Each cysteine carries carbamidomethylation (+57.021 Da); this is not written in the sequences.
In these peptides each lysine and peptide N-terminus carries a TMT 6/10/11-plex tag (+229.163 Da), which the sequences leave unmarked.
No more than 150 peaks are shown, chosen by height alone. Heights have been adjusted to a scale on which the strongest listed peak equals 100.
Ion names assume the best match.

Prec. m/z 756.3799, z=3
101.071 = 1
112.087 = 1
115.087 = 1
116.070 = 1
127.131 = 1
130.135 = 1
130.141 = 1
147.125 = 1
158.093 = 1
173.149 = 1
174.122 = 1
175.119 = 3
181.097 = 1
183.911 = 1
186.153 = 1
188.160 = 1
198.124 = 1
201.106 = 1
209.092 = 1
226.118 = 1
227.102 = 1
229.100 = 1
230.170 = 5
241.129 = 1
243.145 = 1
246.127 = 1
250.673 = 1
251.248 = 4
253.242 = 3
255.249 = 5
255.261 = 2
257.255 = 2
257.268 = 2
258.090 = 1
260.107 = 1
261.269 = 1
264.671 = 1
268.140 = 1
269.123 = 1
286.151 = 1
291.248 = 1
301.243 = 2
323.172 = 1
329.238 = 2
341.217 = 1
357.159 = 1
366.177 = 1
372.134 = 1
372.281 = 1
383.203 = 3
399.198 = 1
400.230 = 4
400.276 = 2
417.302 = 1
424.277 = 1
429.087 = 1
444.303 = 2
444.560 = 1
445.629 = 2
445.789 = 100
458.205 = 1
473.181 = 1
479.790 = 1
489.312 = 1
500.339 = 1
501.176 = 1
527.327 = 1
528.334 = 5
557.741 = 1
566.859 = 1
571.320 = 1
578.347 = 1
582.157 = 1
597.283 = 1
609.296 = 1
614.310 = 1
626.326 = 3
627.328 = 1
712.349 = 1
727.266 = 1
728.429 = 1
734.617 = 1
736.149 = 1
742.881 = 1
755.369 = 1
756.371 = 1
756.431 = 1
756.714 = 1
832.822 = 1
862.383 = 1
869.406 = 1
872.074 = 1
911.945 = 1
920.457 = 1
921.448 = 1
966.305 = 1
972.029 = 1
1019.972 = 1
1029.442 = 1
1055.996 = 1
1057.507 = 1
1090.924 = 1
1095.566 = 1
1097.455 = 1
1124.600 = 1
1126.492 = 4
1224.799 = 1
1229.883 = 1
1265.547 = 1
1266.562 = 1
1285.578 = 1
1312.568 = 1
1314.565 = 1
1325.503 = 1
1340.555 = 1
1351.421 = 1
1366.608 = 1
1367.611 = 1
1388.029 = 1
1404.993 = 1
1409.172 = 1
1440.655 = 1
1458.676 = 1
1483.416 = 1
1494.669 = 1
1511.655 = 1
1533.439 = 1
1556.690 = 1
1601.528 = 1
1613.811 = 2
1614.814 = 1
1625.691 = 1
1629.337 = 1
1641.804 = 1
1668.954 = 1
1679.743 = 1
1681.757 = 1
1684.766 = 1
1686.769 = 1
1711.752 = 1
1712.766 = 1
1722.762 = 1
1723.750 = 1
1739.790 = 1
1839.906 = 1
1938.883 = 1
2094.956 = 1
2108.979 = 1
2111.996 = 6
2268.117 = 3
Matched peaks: 175.119 [y1 +R]; 400.230 [y3 +PQ]; 626.326 [y5 +PE]; 869.406 [y7 +NE]; 1029.442 [y8 +C]; 1126.492 [y9 +P]; 1739.790 [y14]; 1938.883 [y16 +AQ]; 329.238 [b1 +V]; 400.276 [b2 +A]; 528.334 [b3 +Q]; 571.320 [b8^2+]; 1641.804 [b12]; 158.093 [y1-17]; 286.151 [y2-17]; 383.203 [y3-17]; 609.296 [y5-17]; 1366.608 [y11-17]; 1494.669 [y12-17]; 1722.762 [y14-17]; 1124.600 [b8-17]; 301.243 [a1]; 372.281 [a2]; 500.339 [a3]; 1613.811 [a12]; 101.071 [imm(Q)]; 112.087 [imm(R-17)]; 230.170 [intact tag]; 127.131 [reporter]; 130.135 [reporter]; 130.141 [reporter]; 627.328 [y5 M+1]; 1367.611 [y11-17 M+1]; 1614.814 [a12 M+1]
Potential peptides: {"VAQPMQTRPCNEPEPQR": "90%"}
Modified residues: only the fixed ones | Molecular formula: C91[13C]4H156N29[15N]O30S2 | Precursor mass error: +1.3 ppm | Bonds covered: 9 of 16

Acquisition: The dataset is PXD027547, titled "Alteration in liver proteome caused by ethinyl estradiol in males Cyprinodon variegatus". The sample material stems from Cyprinodon variegatus. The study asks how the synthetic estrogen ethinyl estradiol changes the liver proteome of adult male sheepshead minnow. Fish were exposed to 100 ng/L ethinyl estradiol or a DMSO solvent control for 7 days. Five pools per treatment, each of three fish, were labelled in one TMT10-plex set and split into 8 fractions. Recorded for this sample: run type: fraction series; material: liver; sex: male; TMT mix: 5 ethinyl estradiol 100 ng/L pools and 5 solvent control (DMSO) pools; time: 7 days exposure. For digestion, trypsin was used. The peptides were measured on LTQ Orbitrap Elite.